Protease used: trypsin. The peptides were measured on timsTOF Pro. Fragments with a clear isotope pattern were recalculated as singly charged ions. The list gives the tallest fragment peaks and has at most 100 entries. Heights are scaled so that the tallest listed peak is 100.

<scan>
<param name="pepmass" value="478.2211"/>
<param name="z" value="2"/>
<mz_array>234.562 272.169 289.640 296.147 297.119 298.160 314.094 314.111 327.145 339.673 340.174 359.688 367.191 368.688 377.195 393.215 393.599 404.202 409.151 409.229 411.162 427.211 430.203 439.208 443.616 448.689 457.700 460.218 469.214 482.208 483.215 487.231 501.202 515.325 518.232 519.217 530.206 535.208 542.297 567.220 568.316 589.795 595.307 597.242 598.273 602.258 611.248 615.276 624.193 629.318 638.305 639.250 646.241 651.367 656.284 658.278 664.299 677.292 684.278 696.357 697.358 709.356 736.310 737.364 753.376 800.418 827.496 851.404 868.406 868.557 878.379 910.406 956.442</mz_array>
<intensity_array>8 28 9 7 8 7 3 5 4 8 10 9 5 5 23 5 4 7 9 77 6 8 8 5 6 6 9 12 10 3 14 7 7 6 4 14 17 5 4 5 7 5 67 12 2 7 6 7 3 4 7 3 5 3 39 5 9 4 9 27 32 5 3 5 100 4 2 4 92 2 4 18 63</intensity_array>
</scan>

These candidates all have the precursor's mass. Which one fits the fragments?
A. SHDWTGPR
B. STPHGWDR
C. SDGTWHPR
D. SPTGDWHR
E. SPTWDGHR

Answer: C
Number of matched b and y ions: 3 for A, 1 for B, 9 for C, 1 for D and 1 for E.

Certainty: 0.99
Marked peaks: 272.169 y2, 289.640 y4-NH3^2, 298.160 y4^2, 339.673 y5-H2O^2, 340.174 y5-NH3^2, 377.195 y6^2, 409.229 y3, 469.214 parent-H2O^2, 595.307 y4, 684.278 b6, 696.357 y5, 753.376 y6, 868.406 y7